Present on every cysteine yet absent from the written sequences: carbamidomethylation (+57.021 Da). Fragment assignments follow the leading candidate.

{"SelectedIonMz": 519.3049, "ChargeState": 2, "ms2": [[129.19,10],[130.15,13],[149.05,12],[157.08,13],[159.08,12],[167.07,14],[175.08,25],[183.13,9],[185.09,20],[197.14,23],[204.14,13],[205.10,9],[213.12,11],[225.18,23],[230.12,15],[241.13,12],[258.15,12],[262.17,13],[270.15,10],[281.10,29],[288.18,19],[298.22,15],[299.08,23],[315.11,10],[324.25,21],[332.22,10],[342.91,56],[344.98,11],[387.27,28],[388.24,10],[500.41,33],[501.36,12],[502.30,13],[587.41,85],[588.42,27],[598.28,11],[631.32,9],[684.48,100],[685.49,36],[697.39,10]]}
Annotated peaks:
175.08	y1
288.18	y2
387.27	y3
500.41	y4
587.41	y5
684.48	y6
342.91	y6++
241.13	b2
157.08	y1-H2O
213.12	a2
388.24	y3 isotope
501.36	y4 isotope
588.42	y5 isotope
685.49	y6 isotope
Leading candidate: (-18.01)-EELPSLVLR, 99%
Modified residues: dehydration on the N-terminus
Molecular formula: C47H80N12O14
Mass error: +3.4 ppm
Explained intensity: 56%
Measured neutral mass: 1036.595 Da

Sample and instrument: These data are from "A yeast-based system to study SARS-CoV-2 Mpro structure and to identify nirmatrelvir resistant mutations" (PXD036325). The study covers Saccharomyces cerevisiae and Caenorhabditis elegans. Sample conditions: strain: BY4741 pdr5 deletion; material: whole-cell lysate; medium: SC-Ura with 2% galactose; time: 6 h galactose induction. Which instrument? Orbitrap Fusion Lumos. Expect fragment mass errors of up to 0.5 m/z.